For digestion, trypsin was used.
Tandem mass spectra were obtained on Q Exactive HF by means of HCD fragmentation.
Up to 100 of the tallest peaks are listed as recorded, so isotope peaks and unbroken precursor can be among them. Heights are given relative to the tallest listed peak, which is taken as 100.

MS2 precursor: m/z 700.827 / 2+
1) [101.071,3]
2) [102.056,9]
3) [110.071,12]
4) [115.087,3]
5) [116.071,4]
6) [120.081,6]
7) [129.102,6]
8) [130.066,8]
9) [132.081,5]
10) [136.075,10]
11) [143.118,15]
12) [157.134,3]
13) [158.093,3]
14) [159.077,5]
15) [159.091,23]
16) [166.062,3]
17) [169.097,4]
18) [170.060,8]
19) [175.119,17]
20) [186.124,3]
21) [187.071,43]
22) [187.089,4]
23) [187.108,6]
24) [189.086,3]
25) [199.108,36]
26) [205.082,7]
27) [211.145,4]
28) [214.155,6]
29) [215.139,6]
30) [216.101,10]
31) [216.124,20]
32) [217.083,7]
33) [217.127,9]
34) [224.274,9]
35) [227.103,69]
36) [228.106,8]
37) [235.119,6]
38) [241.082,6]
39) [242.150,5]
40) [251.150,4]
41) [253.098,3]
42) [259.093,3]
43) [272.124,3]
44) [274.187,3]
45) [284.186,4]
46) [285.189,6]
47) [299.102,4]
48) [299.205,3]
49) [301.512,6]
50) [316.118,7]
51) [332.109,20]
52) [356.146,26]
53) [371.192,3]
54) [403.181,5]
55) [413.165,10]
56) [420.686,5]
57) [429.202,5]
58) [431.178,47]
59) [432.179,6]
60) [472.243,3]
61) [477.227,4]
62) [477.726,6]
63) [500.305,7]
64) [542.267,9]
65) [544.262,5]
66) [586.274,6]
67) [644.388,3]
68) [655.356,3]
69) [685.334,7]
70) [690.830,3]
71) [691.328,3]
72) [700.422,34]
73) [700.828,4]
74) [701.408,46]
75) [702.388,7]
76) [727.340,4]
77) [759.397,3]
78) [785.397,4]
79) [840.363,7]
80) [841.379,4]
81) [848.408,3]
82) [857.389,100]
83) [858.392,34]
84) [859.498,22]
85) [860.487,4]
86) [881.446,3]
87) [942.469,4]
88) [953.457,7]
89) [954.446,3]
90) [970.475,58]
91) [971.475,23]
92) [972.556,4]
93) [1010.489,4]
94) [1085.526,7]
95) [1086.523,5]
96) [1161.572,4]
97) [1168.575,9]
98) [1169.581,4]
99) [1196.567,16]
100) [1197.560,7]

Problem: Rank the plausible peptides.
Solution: WENRVGDLPEEG
Confidence in the match: 99%

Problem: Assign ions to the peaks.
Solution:
mz,ion
102.056,imm E
159.091,imm W
187.071,y2-H2O
199.108,internal-PE-CO
205.082,y2
211.145,internal-LP
227.103,internal-PE
228.106,internal-PE iso1
241.082,internal-EE-H2O
259.093,internal-EE
272.124,internal-VGD
316.118,y3-H2O
356.146,internal-PEE
413.165,y4-H2O
420.686,b7-NH3(2+)
429.202,b7(2+)
431.178,y4
432.179,y4 iso1
477.227,b8-NH3(2+)
477.726,y9-NH3(2+)
544.262,y5
586.274,b4
700.828,p(2+)
840.363,b7-NH3
857.389,b7
858.392,b7 iso1
953.457,b8-NH3
954.446,y9-NH3
970.475,b8
971.475,b8 iso1
1085.526,y10
1086.523,y10 iso1
1168.575,a10
1169.581,a10 iso1
1196.567,b10
1197.560,b10 iso1

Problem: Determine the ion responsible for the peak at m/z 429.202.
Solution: Assignment for m/z 429.202: b7(2+), i.e. the first 7 residues (WENRVGD), charge 2+.